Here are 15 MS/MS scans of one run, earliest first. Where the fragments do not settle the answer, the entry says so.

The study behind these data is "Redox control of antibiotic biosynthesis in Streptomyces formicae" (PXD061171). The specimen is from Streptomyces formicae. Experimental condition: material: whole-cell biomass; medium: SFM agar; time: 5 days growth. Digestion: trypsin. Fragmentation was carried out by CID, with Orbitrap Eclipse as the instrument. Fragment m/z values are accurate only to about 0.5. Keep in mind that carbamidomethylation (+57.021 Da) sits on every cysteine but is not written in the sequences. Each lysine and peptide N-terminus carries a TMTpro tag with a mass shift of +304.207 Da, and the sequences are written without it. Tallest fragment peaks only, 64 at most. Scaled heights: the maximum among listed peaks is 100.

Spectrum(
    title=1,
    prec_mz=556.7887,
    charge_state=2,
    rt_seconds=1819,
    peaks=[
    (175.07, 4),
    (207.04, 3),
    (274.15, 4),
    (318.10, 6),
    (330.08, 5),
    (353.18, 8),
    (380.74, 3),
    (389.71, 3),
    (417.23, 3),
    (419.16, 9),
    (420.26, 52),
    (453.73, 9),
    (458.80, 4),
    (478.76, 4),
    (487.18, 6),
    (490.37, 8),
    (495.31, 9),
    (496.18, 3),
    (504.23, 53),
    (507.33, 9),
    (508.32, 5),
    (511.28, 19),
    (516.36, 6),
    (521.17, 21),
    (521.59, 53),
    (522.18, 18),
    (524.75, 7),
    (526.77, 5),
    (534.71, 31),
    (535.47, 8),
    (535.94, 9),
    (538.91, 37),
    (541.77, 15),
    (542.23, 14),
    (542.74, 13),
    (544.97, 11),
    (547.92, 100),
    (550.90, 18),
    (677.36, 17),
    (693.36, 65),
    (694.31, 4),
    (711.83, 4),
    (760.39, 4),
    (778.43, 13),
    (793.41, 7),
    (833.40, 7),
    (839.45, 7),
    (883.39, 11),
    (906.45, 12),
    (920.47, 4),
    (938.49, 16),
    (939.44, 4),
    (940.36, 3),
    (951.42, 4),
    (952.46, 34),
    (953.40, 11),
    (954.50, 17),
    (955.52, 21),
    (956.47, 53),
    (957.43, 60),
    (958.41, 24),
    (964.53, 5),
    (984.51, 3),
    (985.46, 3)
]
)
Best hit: DGTVTCR [70%]
Annotation:
m/z 175.07: y1+
m/z 318.10: y2-NH3+
m/z 419.16: y3-NH3+
m/z 420.26: b1+
m/z 547.92: precursor-H2O++
m/z 677.36: b4+
m/z 693.36: y6+
m/z 694.31: y6+ isotope
m/z 760.39: b5-H2O+
m/z 778.43: b5+
m/z 920.47: b6-H2O+
m/z 938.49: b6+
m/z 939.44: b6+ isotope

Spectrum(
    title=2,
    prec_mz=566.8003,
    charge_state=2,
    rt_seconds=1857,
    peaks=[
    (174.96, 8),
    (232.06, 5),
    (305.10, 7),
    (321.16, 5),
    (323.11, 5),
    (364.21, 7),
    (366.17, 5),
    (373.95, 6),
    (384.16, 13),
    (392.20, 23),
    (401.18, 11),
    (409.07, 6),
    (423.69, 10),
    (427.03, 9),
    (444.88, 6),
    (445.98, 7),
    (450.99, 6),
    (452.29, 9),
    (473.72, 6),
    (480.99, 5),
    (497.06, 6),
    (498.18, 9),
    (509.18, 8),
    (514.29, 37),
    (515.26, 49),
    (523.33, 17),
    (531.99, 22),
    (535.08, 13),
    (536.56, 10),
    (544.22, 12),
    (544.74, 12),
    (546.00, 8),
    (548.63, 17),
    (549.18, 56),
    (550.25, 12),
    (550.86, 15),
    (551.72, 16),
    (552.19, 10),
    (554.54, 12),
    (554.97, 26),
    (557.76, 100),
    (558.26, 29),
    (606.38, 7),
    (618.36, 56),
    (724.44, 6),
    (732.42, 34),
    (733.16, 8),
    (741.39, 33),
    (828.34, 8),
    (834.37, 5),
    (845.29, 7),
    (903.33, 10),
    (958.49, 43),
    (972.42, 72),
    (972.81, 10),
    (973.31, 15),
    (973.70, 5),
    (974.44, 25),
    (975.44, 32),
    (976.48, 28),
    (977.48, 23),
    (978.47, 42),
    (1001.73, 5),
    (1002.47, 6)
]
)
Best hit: SPENPER [80%]
Annotation:
m/z 364.21: a1+
m/z 384.16: y3-NH3+
m/z 392.20: b1+
m/z 401.18: y3+
m/z 515.26: y4+
m/z 557.76: precursor-H2O++
m/z 618.36: b3+
m/z 724.44: y6-NH3+
m/z 732.42: b4+
m/z 741.39: y6+
m/z 958.49: b6+

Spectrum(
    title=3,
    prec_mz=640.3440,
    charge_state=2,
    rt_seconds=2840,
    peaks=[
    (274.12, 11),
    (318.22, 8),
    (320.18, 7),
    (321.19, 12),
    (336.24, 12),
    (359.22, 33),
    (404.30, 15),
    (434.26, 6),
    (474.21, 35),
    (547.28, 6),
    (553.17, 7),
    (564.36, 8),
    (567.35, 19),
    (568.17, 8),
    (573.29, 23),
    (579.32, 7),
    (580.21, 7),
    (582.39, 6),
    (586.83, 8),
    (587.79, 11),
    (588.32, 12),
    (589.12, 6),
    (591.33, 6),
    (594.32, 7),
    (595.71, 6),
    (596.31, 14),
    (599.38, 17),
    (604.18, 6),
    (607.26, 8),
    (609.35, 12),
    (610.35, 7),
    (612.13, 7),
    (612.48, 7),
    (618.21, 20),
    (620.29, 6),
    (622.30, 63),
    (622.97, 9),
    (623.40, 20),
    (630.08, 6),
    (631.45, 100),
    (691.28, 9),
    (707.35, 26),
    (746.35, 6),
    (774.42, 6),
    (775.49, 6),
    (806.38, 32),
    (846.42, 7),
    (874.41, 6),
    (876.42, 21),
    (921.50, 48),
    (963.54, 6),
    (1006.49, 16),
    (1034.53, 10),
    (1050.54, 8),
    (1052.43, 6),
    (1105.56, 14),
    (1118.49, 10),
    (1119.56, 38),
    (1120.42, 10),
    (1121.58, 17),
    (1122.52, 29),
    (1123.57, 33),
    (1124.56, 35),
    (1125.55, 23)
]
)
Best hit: VTGEDDIAR [95%]
Mass error: -0.5 ppm
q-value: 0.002
Annotation:
m/z 359.22: y3+
m/z 404.30: b1+
m/z 474.21: y4+
m/z 631.45: precursor-H2O++
m/z 691.28: b4+
m/z 806.38: b5+
m/z 876.42: y8+
m/z 921.50: b6+
m/z 1006.49: a7+
m/z 1034.53: b7+
m/z 1105.56: b8+

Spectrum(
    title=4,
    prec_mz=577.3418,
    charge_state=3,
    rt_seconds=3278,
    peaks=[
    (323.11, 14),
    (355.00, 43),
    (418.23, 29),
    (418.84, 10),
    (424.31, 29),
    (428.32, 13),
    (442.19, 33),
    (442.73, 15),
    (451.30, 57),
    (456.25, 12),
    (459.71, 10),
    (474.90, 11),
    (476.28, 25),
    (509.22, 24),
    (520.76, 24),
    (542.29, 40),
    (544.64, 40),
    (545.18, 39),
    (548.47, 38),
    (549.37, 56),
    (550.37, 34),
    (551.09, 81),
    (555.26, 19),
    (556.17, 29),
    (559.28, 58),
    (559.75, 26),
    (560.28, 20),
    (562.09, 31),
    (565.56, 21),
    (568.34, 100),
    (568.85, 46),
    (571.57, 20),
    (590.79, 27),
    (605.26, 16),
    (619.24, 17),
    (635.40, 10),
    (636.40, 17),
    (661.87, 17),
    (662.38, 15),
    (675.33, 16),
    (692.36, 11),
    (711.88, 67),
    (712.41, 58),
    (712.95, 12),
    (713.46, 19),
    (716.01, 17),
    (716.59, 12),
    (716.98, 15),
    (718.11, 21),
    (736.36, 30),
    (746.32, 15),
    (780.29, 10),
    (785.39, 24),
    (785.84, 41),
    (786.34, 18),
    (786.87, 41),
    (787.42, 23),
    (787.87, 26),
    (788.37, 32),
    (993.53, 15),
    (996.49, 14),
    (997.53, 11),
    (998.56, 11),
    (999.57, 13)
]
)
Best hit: RGDVDAVYVK [85%]
Mass error: +0.9 ppm
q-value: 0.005
Organism: Streptomyces formicae
Annotation:
m/z 424.31: b5++
m/z 442.19: y5++
m/z 451.30: y1+
m/z 459.71: b6++
m/z 509.22: b7++
m/z 549.37: y7++
m/z 571.57: precursor-H2O+++
m/z 590.79: b8++
m/z 635.40: y9++

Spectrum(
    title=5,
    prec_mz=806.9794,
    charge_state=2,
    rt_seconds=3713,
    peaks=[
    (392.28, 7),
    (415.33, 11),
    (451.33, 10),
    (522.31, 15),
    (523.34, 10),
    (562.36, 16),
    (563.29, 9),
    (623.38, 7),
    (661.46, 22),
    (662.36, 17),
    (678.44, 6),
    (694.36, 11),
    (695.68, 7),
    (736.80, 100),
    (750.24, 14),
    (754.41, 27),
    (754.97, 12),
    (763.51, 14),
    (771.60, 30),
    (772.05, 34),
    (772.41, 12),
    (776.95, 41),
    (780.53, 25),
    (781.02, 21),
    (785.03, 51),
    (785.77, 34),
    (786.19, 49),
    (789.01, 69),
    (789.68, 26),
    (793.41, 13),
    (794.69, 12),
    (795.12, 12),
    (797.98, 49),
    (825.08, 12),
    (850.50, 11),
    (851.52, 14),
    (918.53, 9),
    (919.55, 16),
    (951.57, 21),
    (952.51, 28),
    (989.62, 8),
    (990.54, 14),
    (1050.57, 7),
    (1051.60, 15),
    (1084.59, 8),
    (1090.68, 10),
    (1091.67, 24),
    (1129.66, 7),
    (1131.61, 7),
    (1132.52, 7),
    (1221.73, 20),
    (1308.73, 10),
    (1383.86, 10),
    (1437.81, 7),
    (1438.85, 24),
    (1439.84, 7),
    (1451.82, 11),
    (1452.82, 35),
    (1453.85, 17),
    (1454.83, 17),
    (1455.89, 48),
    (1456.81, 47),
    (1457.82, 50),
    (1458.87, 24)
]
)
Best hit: SGLVTGVATPLHR with an M+1 precursor [90%]
Annotation:
m/z 392.28: b1+
m/z 522.31: y4+
m/z 562.36: b3+
m/z 623.38: y5+
m/z 661.46: b4+
m/z 694.36: y6+
m/z 793.41: y7+
m/z 850.50: y8+
m/z 918.53: b7+
m/z 951.57: y9+
m/z 989.62: b8+
m/z 1050.57: y10+
m/z 1090.68: b9+
m/z 1437.81: b12+

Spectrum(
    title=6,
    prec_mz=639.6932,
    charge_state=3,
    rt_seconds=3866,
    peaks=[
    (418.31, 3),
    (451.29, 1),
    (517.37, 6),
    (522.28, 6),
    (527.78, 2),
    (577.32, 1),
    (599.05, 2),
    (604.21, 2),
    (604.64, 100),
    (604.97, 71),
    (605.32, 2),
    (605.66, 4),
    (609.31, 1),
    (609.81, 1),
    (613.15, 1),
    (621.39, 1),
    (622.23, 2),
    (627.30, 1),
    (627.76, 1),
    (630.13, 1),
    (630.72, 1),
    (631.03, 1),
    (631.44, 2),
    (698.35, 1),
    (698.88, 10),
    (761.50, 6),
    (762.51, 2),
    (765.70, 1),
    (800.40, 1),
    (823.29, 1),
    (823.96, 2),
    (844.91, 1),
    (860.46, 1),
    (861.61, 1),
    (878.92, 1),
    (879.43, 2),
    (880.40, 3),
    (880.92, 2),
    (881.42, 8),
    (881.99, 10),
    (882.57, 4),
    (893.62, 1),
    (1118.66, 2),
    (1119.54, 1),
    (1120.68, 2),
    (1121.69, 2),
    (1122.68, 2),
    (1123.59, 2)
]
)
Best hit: no confident match

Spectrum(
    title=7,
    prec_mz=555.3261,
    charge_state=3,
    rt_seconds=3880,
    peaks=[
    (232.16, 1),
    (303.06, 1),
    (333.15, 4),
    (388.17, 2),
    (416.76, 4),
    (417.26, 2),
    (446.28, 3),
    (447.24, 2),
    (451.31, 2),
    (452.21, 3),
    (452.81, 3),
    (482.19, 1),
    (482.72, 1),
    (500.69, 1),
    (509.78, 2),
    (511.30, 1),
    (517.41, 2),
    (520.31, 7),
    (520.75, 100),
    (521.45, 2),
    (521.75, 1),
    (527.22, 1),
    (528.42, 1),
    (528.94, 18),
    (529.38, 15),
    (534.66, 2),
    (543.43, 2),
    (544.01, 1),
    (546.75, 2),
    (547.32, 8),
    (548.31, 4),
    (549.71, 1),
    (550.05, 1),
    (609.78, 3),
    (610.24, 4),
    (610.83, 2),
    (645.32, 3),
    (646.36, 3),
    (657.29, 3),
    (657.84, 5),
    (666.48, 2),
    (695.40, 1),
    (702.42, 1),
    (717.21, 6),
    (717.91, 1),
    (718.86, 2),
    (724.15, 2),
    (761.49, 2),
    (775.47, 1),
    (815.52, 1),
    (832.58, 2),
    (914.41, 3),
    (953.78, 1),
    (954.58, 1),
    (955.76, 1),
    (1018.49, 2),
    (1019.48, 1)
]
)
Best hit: AALASLMARGSVGR [40%]
Annotation:
m/z 417.26: y8++
m/z 717.21: b12++

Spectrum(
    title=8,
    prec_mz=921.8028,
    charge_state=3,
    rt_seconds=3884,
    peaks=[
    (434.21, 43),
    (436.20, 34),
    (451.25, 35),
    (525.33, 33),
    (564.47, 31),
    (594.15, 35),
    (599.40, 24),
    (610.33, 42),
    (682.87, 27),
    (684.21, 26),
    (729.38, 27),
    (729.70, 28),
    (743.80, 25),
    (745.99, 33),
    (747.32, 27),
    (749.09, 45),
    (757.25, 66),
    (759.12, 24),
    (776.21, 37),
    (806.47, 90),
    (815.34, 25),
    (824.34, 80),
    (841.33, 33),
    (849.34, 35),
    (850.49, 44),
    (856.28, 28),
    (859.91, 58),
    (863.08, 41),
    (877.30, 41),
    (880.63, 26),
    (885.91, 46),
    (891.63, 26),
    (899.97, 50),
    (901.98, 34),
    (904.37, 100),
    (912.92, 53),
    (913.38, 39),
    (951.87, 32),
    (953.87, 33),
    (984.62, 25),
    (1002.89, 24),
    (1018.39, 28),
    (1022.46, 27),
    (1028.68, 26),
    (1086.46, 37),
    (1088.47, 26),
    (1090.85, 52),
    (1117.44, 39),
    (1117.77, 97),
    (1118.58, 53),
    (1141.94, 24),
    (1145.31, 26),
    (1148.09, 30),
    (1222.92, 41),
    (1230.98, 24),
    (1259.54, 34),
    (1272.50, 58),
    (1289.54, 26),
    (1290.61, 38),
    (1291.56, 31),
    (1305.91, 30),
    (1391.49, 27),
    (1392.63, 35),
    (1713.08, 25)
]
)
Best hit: EPGGTATGAAPGTYEAGIEDYK [75%]
Annotation:
m/z 434.21: b1+
m/z 451.25: y1+
m/z 729.38: y3+
m/z 747.32: y10++
m/z 815.34: y12-NH3++ or y12-H2O++
m/z 953.87: b18++
m/z 1018.39: b19++ or a9+
m/z 1028.68: y6+
m/z 1088.47: y19++
m/z 1117.44: b10+ or y20++
m/z 1148.09: b21-H2O++
m/z 1391.49: y9+

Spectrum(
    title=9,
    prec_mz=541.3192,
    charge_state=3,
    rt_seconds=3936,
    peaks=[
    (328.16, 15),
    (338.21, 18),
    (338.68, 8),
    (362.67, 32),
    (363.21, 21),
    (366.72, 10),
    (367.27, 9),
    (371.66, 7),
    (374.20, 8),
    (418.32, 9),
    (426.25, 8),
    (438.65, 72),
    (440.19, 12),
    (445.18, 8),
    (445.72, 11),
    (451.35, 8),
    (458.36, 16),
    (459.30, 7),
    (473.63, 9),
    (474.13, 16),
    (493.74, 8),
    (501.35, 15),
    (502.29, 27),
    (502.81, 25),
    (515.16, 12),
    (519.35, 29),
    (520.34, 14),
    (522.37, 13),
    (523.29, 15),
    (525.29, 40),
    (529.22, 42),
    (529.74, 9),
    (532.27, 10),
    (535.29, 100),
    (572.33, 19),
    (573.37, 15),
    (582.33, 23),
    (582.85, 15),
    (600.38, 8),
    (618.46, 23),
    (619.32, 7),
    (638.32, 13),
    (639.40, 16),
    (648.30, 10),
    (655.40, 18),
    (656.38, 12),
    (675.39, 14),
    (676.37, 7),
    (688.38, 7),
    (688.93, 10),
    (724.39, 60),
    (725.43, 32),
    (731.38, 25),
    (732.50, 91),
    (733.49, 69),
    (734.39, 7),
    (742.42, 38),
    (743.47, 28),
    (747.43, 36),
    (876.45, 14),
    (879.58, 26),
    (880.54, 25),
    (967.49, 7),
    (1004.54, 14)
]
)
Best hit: unidentified

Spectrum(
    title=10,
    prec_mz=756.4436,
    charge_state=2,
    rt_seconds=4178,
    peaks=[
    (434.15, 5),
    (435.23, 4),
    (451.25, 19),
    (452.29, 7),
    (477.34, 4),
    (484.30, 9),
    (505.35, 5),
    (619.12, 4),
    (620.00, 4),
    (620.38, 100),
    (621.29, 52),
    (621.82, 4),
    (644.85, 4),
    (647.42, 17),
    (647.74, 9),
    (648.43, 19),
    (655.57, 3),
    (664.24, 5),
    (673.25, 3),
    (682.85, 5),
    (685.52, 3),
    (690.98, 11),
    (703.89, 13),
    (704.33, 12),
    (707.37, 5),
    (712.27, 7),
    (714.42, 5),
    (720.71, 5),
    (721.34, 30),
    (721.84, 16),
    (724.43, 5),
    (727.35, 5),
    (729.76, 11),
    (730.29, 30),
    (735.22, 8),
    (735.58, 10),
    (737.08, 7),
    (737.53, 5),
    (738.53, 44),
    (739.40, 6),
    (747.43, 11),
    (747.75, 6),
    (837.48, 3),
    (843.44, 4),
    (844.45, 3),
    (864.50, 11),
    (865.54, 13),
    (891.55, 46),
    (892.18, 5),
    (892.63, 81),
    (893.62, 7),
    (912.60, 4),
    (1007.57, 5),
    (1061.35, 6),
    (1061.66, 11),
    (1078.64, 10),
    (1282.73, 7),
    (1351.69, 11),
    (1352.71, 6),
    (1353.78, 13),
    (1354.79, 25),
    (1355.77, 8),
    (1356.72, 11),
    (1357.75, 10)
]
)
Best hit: unidentified

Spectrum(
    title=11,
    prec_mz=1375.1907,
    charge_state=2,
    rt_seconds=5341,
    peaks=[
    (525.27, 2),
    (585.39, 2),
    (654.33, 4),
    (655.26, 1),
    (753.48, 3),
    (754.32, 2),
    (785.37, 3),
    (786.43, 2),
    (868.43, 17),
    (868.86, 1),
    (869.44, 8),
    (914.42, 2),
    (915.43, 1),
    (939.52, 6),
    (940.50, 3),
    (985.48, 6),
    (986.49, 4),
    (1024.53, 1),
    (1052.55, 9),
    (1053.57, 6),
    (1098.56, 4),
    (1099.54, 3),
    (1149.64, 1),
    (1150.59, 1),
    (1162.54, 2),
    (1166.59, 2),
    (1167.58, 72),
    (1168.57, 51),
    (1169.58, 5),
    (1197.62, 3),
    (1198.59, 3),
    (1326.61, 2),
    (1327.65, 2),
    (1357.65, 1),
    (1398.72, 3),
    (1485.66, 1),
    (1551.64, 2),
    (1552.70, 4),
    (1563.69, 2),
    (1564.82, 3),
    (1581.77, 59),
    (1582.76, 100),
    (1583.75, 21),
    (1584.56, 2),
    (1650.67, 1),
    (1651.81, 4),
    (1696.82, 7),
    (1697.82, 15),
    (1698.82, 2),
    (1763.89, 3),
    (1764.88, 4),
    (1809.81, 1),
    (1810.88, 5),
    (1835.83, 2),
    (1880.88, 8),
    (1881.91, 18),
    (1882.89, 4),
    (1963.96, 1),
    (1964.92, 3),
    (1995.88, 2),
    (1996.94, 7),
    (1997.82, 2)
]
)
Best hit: unidentified

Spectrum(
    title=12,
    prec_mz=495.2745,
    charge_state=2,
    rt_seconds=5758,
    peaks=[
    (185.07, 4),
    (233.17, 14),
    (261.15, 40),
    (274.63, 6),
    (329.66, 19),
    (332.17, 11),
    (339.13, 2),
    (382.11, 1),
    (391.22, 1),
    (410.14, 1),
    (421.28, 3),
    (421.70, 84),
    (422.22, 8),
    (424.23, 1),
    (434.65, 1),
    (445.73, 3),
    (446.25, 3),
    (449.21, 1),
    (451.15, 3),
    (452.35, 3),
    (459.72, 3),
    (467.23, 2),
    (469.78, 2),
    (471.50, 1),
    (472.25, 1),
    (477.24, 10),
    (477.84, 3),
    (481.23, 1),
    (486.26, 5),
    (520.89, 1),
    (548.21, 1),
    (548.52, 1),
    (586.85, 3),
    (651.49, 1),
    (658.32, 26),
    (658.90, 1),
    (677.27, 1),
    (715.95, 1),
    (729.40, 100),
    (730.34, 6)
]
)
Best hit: none found

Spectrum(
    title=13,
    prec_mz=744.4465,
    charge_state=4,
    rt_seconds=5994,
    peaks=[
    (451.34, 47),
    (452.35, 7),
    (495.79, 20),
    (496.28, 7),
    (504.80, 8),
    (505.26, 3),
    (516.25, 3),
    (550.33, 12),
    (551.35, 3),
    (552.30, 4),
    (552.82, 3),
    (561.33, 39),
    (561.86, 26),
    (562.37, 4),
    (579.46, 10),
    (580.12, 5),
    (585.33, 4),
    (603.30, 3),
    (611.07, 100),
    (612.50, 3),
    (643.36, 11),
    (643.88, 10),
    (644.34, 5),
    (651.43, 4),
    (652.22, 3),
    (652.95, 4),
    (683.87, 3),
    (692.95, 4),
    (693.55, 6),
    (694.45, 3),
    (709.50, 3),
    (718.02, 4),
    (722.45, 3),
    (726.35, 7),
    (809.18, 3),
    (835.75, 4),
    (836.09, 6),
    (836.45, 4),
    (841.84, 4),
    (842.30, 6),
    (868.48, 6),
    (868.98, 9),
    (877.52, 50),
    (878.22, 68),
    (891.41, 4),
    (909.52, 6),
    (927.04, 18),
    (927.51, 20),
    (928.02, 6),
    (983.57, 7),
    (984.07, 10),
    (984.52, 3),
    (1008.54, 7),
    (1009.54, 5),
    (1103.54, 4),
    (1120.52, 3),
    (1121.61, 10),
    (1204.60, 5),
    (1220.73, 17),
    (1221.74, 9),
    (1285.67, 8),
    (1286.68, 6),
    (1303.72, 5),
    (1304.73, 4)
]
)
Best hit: no peptide assigned

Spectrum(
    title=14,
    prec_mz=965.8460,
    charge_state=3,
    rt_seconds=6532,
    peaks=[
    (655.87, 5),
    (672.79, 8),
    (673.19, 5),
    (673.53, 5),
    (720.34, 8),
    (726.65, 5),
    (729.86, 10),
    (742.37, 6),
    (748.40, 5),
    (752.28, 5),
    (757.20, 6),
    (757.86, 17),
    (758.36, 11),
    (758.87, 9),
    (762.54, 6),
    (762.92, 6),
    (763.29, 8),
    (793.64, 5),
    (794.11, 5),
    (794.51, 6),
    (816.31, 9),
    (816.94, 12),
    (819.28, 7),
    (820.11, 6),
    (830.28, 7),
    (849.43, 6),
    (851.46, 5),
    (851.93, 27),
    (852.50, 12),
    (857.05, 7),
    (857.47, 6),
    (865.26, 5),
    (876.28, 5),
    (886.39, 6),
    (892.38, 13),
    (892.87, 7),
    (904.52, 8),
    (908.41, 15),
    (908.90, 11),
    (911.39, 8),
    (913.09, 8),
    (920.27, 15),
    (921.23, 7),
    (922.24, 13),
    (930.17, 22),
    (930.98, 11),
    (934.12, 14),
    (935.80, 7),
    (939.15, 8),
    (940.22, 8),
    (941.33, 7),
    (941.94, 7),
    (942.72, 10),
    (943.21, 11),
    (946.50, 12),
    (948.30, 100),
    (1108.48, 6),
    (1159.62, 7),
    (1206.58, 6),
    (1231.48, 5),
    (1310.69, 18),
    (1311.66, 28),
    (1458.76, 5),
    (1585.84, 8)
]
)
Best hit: LCFDYLDLIGAPVDGPLTLTGGGAR [60%]
Annotation:
m/z 655.87: y14++
m/z 720.34: y16++
m/z 757.86: b10++
m/z 942.72: y10+
m/z 1159.62: y23++
m/z 1310.69: y14+
m/z 1585.84: b11+

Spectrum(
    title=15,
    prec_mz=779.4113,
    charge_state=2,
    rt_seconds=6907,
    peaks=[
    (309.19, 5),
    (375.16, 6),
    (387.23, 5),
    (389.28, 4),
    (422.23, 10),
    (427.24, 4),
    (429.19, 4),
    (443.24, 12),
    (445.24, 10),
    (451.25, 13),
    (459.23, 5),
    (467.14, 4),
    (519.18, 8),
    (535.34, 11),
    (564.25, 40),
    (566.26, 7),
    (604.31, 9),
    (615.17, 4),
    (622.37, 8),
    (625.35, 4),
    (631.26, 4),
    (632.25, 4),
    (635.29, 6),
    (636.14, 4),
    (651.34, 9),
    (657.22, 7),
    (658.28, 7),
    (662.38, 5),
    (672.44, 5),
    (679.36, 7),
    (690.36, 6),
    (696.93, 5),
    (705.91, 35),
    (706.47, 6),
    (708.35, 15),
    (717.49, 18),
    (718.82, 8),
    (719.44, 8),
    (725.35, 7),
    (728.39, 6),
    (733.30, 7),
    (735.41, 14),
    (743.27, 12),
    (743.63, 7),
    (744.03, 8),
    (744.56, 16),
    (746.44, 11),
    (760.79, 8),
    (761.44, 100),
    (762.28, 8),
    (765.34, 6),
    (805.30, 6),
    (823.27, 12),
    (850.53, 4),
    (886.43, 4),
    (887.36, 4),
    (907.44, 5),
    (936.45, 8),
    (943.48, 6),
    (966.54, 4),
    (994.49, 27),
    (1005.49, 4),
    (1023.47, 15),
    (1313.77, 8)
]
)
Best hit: no reliable match